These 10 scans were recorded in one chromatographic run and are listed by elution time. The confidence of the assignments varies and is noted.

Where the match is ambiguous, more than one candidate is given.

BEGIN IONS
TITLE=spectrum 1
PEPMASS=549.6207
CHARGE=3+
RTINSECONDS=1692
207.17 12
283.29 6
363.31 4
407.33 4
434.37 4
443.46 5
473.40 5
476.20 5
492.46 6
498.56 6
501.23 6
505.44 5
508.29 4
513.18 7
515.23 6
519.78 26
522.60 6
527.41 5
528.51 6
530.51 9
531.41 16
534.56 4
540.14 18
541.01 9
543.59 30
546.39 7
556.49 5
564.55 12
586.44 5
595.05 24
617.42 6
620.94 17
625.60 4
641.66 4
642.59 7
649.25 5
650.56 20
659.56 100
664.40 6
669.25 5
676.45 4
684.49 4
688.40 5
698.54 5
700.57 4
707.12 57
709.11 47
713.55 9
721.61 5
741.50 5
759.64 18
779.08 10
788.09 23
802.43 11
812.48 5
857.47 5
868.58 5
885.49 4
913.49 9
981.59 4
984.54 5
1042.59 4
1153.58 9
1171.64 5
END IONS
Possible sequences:
1. AGTVEENALRLESEK with an M+1 precursor, 0.99
Residues the ladder does not order: A8-L9, R10-E12, S13-K15
Assigned peaks: 363.31: y3, 443.46: b9++, 473.40: y8++, 519.78: y14-H2O+++, 530.51: y9++, 543.59: precursor-H2O+++, 595.05: y10++, 642.59: b12++, 650.56: y11-H2O++, 659.56: y11++, 709.11: y12++, 759.64: y13++, 779.08: y14-H2O++, 788.09: y14++, 885.49: b9

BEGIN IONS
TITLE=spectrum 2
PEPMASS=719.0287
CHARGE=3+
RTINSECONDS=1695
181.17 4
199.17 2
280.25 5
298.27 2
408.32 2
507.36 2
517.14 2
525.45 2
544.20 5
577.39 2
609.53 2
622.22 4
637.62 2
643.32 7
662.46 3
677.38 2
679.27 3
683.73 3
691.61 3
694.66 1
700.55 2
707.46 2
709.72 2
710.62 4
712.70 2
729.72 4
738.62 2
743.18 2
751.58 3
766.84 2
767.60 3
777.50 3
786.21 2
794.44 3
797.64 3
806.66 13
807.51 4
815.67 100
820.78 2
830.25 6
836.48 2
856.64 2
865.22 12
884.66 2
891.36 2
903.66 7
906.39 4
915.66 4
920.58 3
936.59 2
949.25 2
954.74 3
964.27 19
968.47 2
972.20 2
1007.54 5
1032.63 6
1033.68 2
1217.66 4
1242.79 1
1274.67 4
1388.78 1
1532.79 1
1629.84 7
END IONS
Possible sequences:
1. AGVPTVPGSNGPLTEDEERTK with an M+1 precursor, 0.99
Residues the ladder does not order: A1-V3, G8-S9, P12-L13, E17-K21
Assigned peaks: 662.46: y5, 766.84: y14++, 777.50: y6, 806.66: y15-H2O++, 815.67: y15++, 865.22: y16++, 906.39: y7, 915.66: y17++, 920.58: b11-NH3, 964.27: y18++, 1007.54: y8, 1217.66: y10, 1274.67: y11, 1388.78: y12, 1532.79: y14, 1629.84: y15

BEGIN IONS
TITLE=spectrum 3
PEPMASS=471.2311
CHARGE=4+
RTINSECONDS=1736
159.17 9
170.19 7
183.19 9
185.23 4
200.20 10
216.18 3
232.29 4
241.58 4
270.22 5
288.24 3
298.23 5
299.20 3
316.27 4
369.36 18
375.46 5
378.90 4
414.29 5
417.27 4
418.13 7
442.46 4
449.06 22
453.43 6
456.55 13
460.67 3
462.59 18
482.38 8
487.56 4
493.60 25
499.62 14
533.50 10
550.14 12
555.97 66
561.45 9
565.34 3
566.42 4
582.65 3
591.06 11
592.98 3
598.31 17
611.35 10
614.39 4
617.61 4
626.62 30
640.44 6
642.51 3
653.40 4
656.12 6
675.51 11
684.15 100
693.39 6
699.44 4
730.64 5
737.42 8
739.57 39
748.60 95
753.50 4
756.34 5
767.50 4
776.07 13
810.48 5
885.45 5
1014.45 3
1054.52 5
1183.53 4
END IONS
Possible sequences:
1. AQWEDADRVAQEIHGR with an M+1 precursor, 0.99
Residues the ladder does not order: A1-Q2, R8-V9, G15-R16
Assigned peaks: 159.17: imm(W), 183.19: b2-NH3, 185.23: y3++, 200.20: b2, 232.29: y2, 369.36: y3, 456.55: y12+++, 482.38: y4, 499.62: y13+++, 533.50: y9++, 561.45: y14+++, 591.06: y10++, 611.35: y5, 626.62: y11++, 684.15: y12++, 739.57: y6, 748.60: y13++, 810.48: y7

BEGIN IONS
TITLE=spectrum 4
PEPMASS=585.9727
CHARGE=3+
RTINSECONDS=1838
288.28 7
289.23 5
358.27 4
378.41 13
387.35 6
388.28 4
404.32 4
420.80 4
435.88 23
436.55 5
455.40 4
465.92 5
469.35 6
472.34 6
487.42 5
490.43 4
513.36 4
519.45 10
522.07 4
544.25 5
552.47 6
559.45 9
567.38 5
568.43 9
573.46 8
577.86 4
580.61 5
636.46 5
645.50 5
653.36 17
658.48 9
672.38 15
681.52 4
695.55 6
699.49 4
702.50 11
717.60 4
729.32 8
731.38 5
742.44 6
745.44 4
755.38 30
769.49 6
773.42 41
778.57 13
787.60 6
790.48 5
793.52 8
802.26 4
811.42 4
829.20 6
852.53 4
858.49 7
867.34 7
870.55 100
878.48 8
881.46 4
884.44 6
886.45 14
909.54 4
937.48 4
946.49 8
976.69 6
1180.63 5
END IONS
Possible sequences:
1. (+57.02)-HYEGQTIPAETIALR, 0.45
2. H(+57.02)YEGQTIPAETIALR, 0.20
3. HYE(+57.02)GQTIPAETIALR, 0.05
4. anything else, 0.30
The site of the modification is ambiguous.
Assigned peaks for the first candidate: 288.28: y2, 358.27: b2, 378.41: y7-H2O++ or b6-H2O++, 435.88: y8++, 455.40: y4-NH3, 469.35: b3-H2O, 472.34: y4, 544.25: b4, 573.46: y5, 672.38: b5, 699.49: b12++, 702.50: y6, 755.38: b6-H2O, 773.42: b6 or y7, 852.53: y8-H2O, 870.55: y8, 886.45: b7

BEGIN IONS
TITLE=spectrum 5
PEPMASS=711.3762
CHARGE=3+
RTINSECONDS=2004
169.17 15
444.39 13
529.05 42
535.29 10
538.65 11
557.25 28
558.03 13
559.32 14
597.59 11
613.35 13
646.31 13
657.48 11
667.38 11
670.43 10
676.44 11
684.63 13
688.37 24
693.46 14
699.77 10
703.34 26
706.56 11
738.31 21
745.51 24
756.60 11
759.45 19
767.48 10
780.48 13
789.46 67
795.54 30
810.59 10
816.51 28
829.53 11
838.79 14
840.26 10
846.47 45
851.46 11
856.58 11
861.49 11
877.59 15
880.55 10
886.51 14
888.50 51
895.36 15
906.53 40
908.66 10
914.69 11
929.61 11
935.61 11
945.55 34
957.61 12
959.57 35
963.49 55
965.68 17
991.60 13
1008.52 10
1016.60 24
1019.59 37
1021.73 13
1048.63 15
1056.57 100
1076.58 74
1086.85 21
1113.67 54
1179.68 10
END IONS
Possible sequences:
1. FIPH(+57.02)DGAPALPAVTEDVVAR, 0.40
2. FIPHD(+57.02)GAPALPAVTEDVVAR, 0.15
3. (+57.02)-FIPHDGAPALPAVTEDVVAR, 0.10
4. anything else, 0.35
The site of the modification is ambiguous.
Assigned peaks for the first candidate: 444.39: y4, 529.05: y10++, 559.32: y5, 667.38: b5, 670.43: y6-H2O, 688.37: y6, 789.46: y7, 795.54: b7, 888.50: y8, 945.55: b9-H2O, 959.57: y9, 963.49: b9, 1056.57: y10, 1076.58: b10

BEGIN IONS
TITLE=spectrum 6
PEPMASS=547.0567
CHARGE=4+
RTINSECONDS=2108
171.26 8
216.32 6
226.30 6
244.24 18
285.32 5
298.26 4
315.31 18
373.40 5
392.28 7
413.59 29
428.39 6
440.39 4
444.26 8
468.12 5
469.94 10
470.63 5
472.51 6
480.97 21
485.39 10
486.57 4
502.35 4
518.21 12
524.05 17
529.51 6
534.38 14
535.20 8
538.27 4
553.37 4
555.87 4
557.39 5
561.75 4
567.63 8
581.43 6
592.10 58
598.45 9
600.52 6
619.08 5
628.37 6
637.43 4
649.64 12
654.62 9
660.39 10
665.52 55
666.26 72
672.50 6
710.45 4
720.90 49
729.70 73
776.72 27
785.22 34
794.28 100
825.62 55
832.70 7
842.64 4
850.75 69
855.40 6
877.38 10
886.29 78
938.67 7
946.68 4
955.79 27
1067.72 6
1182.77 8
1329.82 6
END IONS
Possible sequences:
1. GINEALEQFDEIPKKVVVR with an M+1 precursor, 0.99
Residues the ladder does not order: G1-I2, P13-K14, V18-R19
Assigned peaks: 171.26: b2, 285.32: b3, 373.40: y3, 413.59: y7++, 468.12: b5-NH3, 469.94: y8++, 472.51: y4, 485.39: b5, 486.57: b5 isotope, 534.38: y9++, 567.63: y14+++, 581.43: b6-NH3, 592.10: y10++, 598.45: b6, 600.52: y5, 665.52: y11++, 729.70: y12++, 794.28: y13++, 825.62: y7, 850.75: y14++, 855.40: b8, 877.38: y15-H2O++ or y15-NH3++, 886.29: y15++, 938.67: y8, 955.79: b17++, 1067.72: y9, 1182.77: y10, 1329.82: y11

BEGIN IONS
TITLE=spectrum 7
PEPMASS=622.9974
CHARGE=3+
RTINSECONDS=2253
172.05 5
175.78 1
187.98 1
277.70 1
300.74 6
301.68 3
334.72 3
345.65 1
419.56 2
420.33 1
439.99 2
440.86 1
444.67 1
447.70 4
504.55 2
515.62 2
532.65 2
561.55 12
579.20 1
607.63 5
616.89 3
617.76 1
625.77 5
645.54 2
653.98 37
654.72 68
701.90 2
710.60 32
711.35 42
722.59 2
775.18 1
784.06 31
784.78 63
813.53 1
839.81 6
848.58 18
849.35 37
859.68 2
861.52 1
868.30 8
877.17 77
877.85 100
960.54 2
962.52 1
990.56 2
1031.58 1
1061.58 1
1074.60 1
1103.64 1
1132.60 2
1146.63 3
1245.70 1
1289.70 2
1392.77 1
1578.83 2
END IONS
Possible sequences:
1. LGEFLGELERDYVVAR with an M+1 precursor, 0.99
Residues the ladder does not order: E7-L8, R10-D11, Y12-R16
Assigned peaks: 419.56: a4, 439.99: y7++, 532.65: a5, 607.63: y5, 625.77: y10++, 653.98: y11++, 710.60: y12++, 784.06: y13++, 839.81: y14-H2O++, 848.58: y14++, 859.68: b8, 868.30: y15-H2O++, 877.17: y15++

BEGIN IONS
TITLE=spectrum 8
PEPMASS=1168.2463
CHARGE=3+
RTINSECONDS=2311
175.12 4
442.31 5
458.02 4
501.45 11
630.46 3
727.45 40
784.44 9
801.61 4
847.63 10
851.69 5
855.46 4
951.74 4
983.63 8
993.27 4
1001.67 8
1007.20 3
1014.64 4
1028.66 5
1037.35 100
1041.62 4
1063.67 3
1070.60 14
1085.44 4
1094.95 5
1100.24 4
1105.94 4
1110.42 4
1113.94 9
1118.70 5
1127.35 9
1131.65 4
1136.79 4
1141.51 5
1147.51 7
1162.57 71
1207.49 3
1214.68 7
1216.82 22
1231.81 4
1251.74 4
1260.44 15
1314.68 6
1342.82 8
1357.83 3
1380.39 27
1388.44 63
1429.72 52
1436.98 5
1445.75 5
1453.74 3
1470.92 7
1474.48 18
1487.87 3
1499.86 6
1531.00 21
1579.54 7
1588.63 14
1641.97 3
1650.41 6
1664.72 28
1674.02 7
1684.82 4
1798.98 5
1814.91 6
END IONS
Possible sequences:
1. GLRDLGDQQSPFDAWNTLQQTESLPLRMER with an M+1 precursor, 0.90
2. GLRDLGDQQSPFDAWN(+0.98)TLQQTESLPLRMER, 0.05
Deamidation and a 13C precursor both add about 1 Da.
Residues the ladder does not order: G1-R3, P11-F12, A14-N16, T21-E22, P25-E29
Assigned peaks for the first candidate: 175.12: y1, 442.31: b4, 458.02: y7++, 501.45: y8++, 727.45: b7, 784.44: y6-NH3, 801.61: y6, 851.69: y14++, 855.46: b8, 951.74: b17++, 983.63: b9 or y8-H2O, 1001.67: y8, 1037.35: y17++, 1070.60: b10, 1127.35: b20-H2O++, 1214.68: y10-NH3, 1216.82: y20++, 1231.81: y10, 1260.44: y21++, 1314.68: b12, 1388.44: y23++, 1429.72: b13, 1445.75: y24++, 1474.48: y25++, 1487.87: y12, 1531.00: y26++, 1588.63: y27++, 1664.72: b29++, 1798.98: y15-NH3

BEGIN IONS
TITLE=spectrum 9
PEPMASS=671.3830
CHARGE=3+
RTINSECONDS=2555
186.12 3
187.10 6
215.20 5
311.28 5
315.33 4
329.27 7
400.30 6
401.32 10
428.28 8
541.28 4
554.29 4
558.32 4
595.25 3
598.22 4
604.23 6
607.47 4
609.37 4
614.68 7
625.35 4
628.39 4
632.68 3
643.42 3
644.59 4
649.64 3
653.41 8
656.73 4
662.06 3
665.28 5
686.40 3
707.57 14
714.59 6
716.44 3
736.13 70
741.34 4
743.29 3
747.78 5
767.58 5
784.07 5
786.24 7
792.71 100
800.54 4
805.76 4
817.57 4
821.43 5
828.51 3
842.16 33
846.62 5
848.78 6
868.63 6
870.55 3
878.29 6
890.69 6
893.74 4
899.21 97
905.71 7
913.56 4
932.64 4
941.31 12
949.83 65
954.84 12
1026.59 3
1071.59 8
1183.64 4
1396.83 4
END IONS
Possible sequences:
1. ITNVIGWRLDEVVDLIR with an M+1 precursor, 0.99
Residues the ladder does not order: W7-R8, L9-E11, V13-D14, L15-R17
Assigned peaks: 187.10: a2, 215.20: b2, 311.28: b3-H2O, 329.27: b3, 400.30: a4, 401.32: y3, 428.28: b4, 541.28: b5, 707.57: y11++, 714.59: y6, 736.13: y12++, 792.71: y13++, 842.16: y14++, 899.21: y15++, 941.31: y16-NH3++, 949.83: y16++, 1071.59: y9, 1396.83: b12

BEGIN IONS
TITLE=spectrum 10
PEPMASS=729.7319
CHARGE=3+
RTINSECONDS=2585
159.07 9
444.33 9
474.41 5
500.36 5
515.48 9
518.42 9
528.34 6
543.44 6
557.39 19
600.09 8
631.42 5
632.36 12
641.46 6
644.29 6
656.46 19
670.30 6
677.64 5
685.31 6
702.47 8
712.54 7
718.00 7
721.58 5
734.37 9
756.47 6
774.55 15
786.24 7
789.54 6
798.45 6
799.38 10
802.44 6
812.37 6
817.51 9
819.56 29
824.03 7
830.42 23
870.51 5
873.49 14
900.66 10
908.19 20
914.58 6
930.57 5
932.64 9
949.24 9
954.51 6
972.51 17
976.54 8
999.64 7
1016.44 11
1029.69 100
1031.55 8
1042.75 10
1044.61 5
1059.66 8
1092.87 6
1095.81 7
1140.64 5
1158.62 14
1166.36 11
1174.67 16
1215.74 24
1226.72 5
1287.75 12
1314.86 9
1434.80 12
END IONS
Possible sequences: unknown

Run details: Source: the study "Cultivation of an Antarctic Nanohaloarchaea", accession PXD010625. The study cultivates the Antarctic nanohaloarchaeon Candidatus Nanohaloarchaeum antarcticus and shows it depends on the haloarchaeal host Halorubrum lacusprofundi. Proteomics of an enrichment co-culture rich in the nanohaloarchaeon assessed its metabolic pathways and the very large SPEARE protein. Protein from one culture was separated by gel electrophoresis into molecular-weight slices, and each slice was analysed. Recorded for this sample: run type: fraction series; organism: Candidatus Nanohaloarchaeum antarcticus with Halorubrum lacusprofundi (enrichment co-culture); material: cells (whole cell protein extract); extract: SDS-PAGE gel slice, in-gel trypsin digest; fraction: gel slice 52-95 kDa. Cleaved with trypsin. MS instrument: Orbitrap Fusion Lumos. The fragment scans are low resolution (about ±0.5 m/z).